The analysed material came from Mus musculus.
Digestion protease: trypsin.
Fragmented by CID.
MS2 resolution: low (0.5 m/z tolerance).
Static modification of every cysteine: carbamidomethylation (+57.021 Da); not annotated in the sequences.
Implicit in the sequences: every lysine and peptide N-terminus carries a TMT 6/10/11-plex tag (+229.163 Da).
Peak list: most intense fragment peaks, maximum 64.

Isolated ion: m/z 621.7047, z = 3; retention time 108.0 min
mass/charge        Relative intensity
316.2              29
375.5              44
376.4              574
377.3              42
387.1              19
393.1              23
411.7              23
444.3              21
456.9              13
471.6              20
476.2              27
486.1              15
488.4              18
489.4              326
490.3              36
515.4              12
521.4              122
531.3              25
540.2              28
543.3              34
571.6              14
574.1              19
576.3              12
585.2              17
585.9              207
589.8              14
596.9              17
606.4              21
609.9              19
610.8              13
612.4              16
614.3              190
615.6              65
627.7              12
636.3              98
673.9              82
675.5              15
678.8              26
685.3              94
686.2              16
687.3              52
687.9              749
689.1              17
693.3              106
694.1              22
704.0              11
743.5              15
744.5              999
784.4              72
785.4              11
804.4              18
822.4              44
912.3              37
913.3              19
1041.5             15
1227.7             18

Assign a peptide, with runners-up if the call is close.
TALGIVQEEGFLK
P(correct): 0.99

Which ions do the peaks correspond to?
* 376.4 = y1
* 489.4 = y2
* 636.3 = y3
* 693.3 = y4
* 822.4 = y5
* 411.7 = y5(2+)
* 476.2 = y6(2+)
* 540.2 = y7(2+)
* 685.3 = b5
* 784.4 = b6
* 521.4 = b8(2+)
* 585.9 = b9(2+)
* 614.3 = b10(2+)
* 687.9 = b11(2+)
* 744.5 = b12(2+)
* 531.3 = y7-18(2+)
* 678.8 = b11-18(2+)
* 615.6 = precursor-18(3+)
* 377.3 = y1+i
* 490.3 = y2+i
* 686.2 = b5+i
* 785.4 = b6+i

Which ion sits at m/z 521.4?
The m/z 521.4 peak is b8(2+), meaning the first 8 residues (TALGIVQE), charge 2+.

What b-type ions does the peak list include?
b5, b6, b8, b9, b10, b11 and b12.

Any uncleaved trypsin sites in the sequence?
There are none.

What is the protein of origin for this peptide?
Mitochondrial uncoupling protein 4 (Slc25a27, Q9D6D0), residues 73 to 85.